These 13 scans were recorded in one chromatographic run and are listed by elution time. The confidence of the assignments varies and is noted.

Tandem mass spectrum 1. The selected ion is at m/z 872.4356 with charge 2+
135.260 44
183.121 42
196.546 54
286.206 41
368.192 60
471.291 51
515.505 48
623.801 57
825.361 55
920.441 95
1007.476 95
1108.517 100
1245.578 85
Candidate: SVAAGLHTSSTSPTGQSR [tentative, 60%]
Assigned peaks: 368.192: b5-H2O, 920.441: y9, 1007.476: y10, 1108.517: y11, 1245.578: y12

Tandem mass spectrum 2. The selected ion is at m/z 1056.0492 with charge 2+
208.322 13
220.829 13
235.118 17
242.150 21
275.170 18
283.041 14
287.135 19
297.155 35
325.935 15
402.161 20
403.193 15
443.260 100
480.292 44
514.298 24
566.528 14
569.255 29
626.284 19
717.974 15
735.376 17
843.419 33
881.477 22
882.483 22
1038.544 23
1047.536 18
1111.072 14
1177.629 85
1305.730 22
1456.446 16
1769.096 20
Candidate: QITGQDYKPGAAPAQAAPAQK [good, 90%]
Formula: C92H147N27O30; Residues the ladder does not order: Q1-I2, T3-Y7, P9-A12, P13-A16, P18-A19, Q20-K21
Assigned peaks: 242.150: b2, 275.170: y2, 287.135: internal-TGQ, 297.155: internal-PAQ, 402.161: internal-TGQD, 443.260: y4, 514.298: y5, 626.284: b6-NH3, 881.477: y9, 882.483: y9 isotope, 1047.536: precursor-NH3++, 1177.629: y13, 1305.730: y14

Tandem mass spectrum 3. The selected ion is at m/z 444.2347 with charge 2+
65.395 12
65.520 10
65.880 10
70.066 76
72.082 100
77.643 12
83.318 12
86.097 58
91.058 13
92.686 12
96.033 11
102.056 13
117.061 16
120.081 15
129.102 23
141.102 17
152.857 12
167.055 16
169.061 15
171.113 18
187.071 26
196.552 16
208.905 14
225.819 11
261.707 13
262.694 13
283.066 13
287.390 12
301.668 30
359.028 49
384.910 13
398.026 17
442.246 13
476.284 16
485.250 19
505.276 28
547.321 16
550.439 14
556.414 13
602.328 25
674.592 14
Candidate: EGVPPGFGK [good, 90%]
Formula: C41H62N10O12; Residues the ladder does not order: E1-G2, P5-K9
Assigned peaks: 70.066: P immonium, 72.082: V immonium, 102.056: a1, 120.081: F immonium, 129.102: y1-H2O, 169.061: b2-H2O, 187.071: b2, 301.668: y6++, 505.276: y5, 602.328: y6

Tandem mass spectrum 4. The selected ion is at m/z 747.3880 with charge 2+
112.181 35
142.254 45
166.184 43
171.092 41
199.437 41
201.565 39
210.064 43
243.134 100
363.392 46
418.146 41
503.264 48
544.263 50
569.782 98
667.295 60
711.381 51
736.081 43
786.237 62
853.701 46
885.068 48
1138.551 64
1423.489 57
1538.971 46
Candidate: ELIPSDQQHLSAR [good, 90%]
Formula: C63H104N20O22; Residues the ladder does not order: E1-L2, P4-Q7, Q8-R13
Assigned peaks: 243.134: b2, 569.782: y10++, 711.381: y6, 1138.551: y10

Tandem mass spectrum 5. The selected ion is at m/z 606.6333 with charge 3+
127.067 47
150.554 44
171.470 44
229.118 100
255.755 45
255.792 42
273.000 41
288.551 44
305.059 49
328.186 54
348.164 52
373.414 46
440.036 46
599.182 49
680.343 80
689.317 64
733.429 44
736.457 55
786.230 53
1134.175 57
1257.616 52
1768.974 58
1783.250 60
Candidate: VEVLPPDEQMPSPHSR [good, 90%]
Formula: C78H124N22O26S; Residues the ladder does not order: V1-E2, P5-M10, P11-R16
Assigned peaks: 229.118: b2, 328.186: b3, 680.343: y6, 689.317: y12++

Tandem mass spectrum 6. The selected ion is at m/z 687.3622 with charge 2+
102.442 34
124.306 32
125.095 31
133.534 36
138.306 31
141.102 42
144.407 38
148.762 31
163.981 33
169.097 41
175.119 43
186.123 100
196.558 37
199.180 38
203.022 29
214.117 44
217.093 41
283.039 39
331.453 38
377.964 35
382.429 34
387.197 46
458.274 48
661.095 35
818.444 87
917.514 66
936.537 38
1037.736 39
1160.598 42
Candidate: NVNEVNFVSPVR [good, 90%]
Formula: C60H96N18O19; Residues the ladder does not order: N1-V2, N3-E4, N6-V8, S9-V11
Assigned peaks: 175.119: y1, 186.123: a2, 214.117: b2, 458.274: y4, 818.444: y7, 917.514: y8, 1160.598: y10

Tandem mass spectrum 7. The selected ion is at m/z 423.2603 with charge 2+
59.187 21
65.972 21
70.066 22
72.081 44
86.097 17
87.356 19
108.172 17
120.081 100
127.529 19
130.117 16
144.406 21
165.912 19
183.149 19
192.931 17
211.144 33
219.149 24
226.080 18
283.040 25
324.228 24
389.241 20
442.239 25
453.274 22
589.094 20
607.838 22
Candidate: LPIIDFK [speculative, 20%]; LPLLDFK [speculative, 20%]
The sequence fits with Ile and with Leu.
Assigned peaks, taking the likeliest candidate: 70.066: P immonium, 86.097: L/I immonium, 120.081: F immonium, 183.149: a2, 211.144: b2, 324.228: b3

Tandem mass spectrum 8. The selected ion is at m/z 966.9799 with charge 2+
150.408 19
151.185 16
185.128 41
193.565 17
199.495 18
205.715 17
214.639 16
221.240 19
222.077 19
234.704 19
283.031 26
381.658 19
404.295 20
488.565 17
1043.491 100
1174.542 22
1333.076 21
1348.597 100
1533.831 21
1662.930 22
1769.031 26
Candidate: ALVSTISSMPFSEAEAHR [tentative, 60%]
Assigned peaks: 185.128: b2, 1043.491: y9, 1174.542: y10, 1348.597: y12

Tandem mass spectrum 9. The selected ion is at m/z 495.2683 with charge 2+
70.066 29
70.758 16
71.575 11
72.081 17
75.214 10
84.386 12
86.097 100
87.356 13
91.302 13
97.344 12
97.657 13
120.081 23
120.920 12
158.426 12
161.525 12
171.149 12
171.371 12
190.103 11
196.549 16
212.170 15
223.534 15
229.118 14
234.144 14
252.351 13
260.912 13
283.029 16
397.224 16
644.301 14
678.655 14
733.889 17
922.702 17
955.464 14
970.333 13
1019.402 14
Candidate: LDLEWVSK [good, 90%]
Formula: C46H72N10O14; Residues the ladder does not order: L1-D2, L3-V6, S7-K8
Assigned peaks: 72.081: V immonium, 86.097: L/I immonium, 229.118: b2, 234.144: y2

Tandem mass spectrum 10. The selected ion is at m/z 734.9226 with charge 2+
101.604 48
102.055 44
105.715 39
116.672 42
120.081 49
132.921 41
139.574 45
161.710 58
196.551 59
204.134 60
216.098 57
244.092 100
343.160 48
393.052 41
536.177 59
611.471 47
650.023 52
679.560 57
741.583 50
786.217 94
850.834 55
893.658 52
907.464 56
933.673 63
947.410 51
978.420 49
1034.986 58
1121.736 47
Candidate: NEVDLQVLQLLGK [good, 90%]
Formula: C65H113N17O21; Residues the ladder does not order: N1-E2, D4-L11, G12-K13
Assigned peaks: 102.055: E immonium, 204.134: y2, 216.098: a2, 244.092: b2, 343.160: b3

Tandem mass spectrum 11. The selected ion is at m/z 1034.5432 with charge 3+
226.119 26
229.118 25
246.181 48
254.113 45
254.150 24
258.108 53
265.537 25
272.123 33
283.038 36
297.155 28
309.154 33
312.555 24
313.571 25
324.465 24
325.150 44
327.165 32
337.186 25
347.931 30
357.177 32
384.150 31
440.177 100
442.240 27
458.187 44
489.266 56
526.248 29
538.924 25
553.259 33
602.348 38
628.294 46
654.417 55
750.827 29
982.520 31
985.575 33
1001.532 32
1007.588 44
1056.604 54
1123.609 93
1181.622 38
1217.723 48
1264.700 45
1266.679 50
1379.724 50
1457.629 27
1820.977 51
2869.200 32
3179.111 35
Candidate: EAAADLGLDPGTAVGASLIDAHAGGLGVIGADVK [good, 90%]
Formula: C134H221N37O47; Residues the ladder does not order: E1-A3, A4-D5, L6-G7, L8-D9, P10-V14, G15-I19, A21-H22, G24-V28, G30-D32, V33-K34
Assigned peaks: 229.118: internal-DL, 246.181: y2, 254.113: b3-H2O, 258.108: internal-AAD, 272.123: b3, 325.150: b4-H2O, 327.165: internal-PGTA, 357.177: internal-ADLG, 440.177: b5-H2O, 458.187: b5, 489.266: y5, 553.259: b6-H2O, 602.348: y6, 628.294: b7, 985.575: y11, 1056.604: y12, 1123.609: y25++, 1264.700: y14, 1379.724: y15, 1820.977: y20

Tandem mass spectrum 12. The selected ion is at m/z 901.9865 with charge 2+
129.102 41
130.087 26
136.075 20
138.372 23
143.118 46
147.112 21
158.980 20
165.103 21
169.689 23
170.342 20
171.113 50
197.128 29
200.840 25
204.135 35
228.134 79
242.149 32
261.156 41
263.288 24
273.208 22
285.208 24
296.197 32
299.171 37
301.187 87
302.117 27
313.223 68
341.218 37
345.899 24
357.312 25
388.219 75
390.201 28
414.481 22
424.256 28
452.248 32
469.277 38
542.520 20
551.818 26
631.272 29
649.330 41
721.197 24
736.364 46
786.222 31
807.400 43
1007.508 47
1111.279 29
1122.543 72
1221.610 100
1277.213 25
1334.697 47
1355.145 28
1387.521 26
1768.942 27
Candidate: GLGLQIVDSLASGGFSPGK [firm, 99%]
Formula: C80H131N21O26; Residues the ladder does not order: G1-L2, S9-L10, G13-F15
Assigned peaks: 129.102: y1-H2O, 130.087: y1-NH3, 143.118: a2, 147.112: y1, 171.113: b2, 204.135: y2, 228.134: b3, 242.149: internal-LQ, 299.171: internal-GLQ, 301.187: y3, 313.223: a4, 341.218: b4, 388.219: y4, 452.248: b5-NH3, 469.277: b5, 649.330: y7, 736.364: y8, 807.400: y9, 1007.508: y11, 1122.543: y12, 1221.610: y13, 1334.697: y14

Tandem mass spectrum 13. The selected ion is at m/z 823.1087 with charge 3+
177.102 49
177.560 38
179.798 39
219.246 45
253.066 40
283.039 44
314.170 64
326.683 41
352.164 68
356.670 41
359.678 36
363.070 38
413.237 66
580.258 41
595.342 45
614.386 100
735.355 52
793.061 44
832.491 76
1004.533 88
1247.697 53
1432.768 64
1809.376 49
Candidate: GFFASLVDVVVESLGDAFPELKK [tentative, 60%]
Assigned peaks: 177.102: a2, 314.170: internal-VDV, 352.164: b3, 413.237: internal-VDVV, 614.386: y5, 832.491: y7, 1004.533: y9, 1432.768: y13

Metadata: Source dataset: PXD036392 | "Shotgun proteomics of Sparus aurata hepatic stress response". In terms of species, the sample is from Sparus aurata. Digestion: trypsin. The instrument was Q Exactive.